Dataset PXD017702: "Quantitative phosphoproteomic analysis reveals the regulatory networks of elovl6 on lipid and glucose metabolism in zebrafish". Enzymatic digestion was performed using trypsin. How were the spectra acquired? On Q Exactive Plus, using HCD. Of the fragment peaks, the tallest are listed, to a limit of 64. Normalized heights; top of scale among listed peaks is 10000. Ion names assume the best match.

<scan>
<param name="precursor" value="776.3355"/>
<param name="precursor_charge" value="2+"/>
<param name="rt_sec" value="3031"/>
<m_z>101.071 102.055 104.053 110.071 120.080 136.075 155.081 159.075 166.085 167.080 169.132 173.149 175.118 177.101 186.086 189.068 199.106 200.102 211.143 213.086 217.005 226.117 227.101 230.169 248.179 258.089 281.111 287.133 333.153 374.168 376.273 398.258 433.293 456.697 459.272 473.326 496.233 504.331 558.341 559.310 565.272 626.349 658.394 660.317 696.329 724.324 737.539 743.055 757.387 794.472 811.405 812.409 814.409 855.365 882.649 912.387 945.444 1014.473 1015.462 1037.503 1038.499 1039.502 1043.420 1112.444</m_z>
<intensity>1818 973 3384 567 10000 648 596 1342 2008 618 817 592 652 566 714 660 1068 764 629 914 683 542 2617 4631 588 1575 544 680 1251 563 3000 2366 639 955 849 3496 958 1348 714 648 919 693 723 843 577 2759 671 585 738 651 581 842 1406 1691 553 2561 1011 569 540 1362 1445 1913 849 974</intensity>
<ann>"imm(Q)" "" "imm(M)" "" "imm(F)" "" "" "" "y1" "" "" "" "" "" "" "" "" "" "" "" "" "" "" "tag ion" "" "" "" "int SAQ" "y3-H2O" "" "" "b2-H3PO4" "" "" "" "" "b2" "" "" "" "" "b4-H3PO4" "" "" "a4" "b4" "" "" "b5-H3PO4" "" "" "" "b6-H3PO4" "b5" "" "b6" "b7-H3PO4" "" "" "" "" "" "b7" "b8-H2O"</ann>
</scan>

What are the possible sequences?
(+229.16)-VS(+79.97)PMMGMSAQGF (99%)

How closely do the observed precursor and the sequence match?
m/z calculated: 776.3341. Resulting error: +1.9 ppm.